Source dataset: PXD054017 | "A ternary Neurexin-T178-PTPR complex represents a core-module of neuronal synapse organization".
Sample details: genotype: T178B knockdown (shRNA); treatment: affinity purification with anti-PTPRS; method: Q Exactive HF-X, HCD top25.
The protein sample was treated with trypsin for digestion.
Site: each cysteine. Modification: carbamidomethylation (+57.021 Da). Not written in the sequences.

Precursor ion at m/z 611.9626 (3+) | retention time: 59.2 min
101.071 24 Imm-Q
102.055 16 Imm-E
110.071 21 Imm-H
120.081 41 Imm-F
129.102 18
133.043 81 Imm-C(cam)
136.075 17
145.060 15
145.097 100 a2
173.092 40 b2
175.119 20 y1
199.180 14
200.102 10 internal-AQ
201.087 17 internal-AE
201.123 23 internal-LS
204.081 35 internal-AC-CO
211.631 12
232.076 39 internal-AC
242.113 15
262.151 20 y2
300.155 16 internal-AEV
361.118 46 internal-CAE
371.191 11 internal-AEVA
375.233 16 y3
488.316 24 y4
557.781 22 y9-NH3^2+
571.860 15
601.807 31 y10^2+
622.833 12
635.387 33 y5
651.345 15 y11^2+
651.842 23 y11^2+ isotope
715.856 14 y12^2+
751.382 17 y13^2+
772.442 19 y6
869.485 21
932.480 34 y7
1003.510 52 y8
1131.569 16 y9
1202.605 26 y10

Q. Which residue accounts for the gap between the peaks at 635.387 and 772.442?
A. That is a gap of 137.055, so it matches histidine (H) (residue mass 137.059).

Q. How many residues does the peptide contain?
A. 16 residues in total.

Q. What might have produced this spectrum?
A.
1. TACAEVAQACHFLLSR	0.99

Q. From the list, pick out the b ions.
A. b2.

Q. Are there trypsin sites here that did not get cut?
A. Missed sites: 0.

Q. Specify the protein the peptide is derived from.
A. Lanosterol synthase (Lss, P48450, Rattus norvegicus), residues 608 to 623.

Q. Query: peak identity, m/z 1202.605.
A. For m/z 1202.605, the assignment is y10: the last 10 residues (AQACHFLLSR), charge 1+.